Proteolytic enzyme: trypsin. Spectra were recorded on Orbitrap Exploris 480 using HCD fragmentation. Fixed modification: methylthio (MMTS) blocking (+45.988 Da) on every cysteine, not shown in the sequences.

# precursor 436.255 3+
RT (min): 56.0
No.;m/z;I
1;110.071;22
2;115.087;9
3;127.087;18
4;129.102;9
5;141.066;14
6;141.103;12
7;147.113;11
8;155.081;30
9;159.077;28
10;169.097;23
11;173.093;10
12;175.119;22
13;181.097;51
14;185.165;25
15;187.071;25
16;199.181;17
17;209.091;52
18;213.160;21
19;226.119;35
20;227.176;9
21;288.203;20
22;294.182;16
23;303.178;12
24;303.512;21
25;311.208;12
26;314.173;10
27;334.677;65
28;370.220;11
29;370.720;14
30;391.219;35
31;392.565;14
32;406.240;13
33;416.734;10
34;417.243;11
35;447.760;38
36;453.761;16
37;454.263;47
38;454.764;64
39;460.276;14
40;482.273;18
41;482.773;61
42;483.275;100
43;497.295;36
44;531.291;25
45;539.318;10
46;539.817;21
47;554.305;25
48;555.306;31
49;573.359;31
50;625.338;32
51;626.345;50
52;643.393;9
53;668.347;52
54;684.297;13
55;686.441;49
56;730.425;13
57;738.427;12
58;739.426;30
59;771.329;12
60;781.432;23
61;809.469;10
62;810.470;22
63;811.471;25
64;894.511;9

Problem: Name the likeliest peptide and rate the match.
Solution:
1. EALVIIHENIR | high

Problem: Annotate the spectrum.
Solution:
110.071	Imm-H
173.093	a2
175.119	y1
288.203	y2
314.173	b3
334.677	y5²⁺
391.219	y6²⁺
447.760	y7²⁺
497.295	y8²⁺
531.291	y4
668.347	y5
781.432	y6
894.511	y7
Probably co-isolated: EPLGPALAHELR [z=3] - y3 417.243, y4 554.305, y5 625.338, y6 738.427